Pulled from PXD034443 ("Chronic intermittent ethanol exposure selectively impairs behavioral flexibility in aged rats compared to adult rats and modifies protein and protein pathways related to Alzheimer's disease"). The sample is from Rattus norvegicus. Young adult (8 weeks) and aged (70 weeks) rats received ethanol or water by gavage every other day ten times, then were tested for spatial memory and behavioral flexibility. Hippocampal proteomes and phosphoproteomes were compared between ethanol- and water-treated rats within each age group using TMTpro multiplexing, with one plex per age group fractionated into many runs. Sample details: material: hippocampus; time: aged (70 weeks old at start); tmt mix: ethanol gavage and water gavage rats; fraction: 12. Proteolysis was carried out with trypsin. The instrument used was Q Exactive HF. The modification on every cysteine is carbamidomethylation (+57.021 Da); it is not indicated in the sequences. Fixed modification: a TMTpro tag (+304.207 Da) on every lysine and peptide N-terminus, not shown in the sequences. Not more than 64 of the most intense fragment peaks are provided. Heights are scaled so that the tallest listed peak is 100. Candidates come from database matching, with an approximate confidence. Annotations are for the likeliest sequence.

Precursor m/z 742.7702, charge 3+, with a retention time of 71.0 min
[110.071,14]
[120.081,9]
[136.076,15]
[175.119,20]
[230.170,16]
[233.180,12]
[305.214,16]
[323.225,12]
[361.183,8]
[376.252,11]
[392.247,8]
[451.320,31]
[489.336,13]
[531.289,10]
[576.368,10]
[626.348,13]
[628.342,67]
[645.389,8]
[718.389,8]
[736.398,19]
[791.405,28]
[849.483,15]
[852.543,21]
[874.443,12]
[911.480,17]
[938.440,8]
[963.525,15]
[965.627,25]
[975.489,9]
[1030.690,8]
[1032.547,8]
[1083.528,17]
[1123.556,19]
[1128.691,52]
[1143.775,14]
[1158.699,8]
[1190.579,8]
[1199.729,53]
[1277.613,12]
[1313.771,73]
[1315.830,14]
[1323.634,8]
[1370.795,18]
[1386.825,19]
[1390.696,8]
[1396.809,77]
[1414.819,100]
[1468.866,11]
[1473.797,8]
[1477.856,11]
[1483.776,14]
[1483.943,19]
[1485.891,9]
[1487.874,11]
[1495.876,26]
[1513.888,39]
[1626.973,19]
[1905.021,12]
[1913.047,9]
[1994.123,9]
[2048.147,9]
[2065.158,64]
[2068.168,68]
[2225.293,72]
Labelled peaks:
y1	451.320
b8	1083.528
b6	911.480
intact tag	305.214
y4	1143.775
y6	1315.830
b3	626.348
y8	1487.874
Imm-F	120.081
y3	1030.690
b1	392.247
Suggested sequence: SSFIGDGDIFKK
Posterior probability: 90%
Mods: only the fixed ones
Calculated monoisotopic mass: 2225.2878 Da
Precursor error: +0.5 ppm
Explained intensity: 11%
Bond coverage: 7 of 11
Residues the ladder does not order: S2-F3, G5-D6, G7-D8, F10-K11